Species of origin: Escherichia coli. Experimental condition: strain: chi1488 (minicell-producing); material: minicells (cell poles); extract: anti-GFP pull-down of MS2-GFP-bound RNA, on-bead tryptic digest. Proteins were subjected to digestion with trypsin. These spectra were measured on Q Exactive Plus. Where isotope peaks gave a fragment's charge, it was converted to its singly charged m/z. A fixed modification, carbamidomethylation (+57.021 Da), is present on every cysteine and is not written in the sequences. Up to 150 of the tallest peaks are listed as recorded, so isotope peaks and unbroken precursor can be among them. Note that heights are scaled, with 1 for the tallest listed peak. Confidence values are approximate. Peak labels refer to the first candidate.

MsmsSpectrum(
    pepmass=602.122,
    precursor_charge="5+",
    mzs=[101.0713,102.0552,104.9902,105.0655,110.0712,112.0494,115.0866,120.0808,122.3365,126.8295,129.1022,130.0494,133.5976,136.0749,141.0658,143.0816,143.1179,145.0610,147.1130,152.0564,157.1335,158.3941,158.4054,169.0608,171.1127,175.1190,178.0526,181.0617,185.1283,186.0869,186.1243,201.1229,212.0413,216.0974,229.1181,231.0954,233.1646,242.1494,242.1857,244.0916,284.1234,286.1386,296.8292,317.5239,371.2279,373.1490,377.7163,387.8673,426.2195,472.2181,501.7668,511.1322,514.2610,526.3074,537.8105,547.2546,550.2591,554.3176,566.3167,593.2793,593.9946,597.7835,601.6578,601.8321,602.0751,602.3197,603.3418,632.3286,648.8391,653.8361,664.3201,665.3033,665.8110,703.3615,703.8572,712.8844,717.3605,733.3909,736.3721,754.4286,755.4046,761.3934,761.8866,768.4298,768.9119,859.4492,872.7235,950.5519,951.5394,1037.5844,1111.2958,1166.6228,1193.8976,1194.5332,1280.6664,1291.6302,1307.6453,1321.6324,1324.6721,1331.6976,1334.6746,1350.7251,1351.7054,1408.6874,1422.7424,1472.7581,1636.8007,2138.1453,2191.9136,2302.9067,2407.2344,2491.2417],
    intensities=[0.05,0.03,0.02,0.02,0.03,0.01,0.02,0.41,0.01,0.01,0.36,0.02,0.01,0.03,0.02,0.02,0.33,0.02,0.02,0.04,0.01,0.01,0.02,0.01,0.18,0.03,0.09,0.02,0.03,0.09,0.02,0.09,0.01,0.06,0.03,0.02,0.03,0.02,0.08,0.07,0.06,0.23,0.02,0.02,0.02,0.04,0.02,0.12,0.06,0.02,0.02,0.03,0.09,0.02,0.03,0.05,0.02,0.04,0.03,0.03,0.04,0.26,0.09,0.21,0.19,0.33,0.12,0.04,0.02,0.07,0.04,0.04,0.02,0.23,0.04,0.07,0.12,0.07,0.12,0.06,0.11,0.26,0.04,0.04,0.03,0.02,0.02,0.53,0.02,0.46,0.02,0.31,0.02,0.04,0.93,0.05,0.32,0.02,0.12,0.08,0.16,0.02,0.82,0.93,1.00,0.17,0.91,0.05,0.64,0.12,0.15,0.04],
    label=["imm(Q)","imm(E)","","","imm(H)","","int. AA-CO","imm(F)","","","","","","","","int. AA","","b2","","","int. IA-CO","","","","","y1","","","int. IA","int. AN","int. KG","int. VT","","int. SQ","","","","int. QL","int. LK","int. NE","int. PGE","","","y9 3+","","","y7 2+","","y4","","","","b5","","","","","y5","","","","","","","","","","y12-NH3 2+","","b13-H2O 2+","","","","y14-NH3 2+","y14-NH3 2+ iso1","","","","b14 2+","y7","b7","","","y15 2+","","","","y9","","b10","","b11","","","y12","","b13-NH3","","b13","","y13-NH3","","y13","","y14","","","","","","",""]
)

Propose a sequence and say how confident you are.
GSQQLQLKPGESAFIAANESPVTVKGHGR
Confidence: 99%

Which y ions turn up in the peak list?
y1, y4, y5, y7, y9, y12, y13, y14 and y15.